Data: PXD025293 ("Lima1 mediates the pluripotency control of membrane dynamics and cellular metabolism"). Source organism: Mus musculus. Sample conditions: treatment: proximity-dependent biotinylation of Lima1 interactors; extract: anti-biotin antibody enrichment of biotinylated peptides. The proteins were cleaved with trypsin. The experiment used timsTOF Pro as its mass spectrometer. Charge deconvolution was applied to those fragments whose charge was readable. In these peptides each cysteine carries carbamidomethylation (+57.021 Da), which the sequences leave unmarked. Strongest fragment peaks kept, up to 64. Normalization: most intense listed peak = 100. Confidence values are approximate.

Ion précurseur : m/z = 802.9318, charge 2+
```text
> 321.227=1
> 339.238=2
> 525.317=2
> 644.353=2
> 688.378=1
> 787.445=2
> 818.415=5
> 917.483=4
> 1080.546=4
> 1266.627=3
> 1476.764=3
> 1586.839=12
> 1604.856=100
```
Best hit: KPIWYVSSPVCLR
Reliability: almost certain
Formula: C75H117N19O18S
Monoisotopic mass: 1603.8545 Da
Precursor error: -3.4 ppm
Matched intensity: 91%
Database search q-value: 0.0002
Organism: Mus musculus
Stretches of unproven order: P2-I3, P9-R13
Peak identities: [(321.227, "b3-18"), (339.238, "b3"), (525.317, "b4"), (644.353, "y5"), (688.378, "b5"), (787.445, "b6"), (818.415, "y7"), (917.483, "y8"), (1080.546, "y9"), (1266.627, "y10"), (1476.764, "y12"), (1604.856, "precursor")]